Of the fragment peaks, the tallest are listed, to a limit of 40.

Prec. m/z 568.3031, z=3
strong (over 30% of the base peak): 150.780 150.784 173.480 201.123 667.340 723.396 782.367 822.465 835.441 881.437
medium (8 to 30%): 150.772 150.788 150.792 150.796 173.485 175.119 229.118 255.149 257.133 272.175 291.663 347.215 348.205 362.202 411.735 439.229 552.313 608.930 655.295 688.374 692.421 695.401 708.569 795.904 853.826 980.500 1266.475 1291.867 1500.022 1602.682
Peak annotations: {"b6": 723.396, "y6": 782.367, "b7": 822.465, "y7": 881.437, "y5": 667.340, "internal-DI-CO": 201.123, "y4": 552.313, "b6²⁺": 362.202, "b7²⁺": 411.735, "y3": 439.229, "b4²⁺": 257.133, "internal-DI": 229.118, "a6": 695.401, "y8": 980.500, "y1": 175.119}
Proposed peptides:
- C[+57.0215]VRPPLVVDDITYR, 0.99
Modifications: carbamidomethylation on C1 | Chemical formula: C75H123N21O22S | Precursor mass error: +0.1 ppm | Explained intensity: 50% | Bond coverage: 8 of 13 | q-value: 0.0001 | Neutral mass: 1701.887 Da | Order not shown by the fragments: C1-P4, P5-L6, T12-Y13

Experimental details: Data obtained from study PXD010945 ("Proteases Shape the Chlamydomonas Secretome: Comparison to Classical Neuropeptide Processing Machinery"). The sample under study is from Chlamydomonas reinhardtii. Sample conditions: material: soluble secretome of mating gametes; extract: SDS-PAGE gel slice, tryptic digest. Protease used: trypsin. Fragmentation: HCD; instrument: Orbitrap Fusion.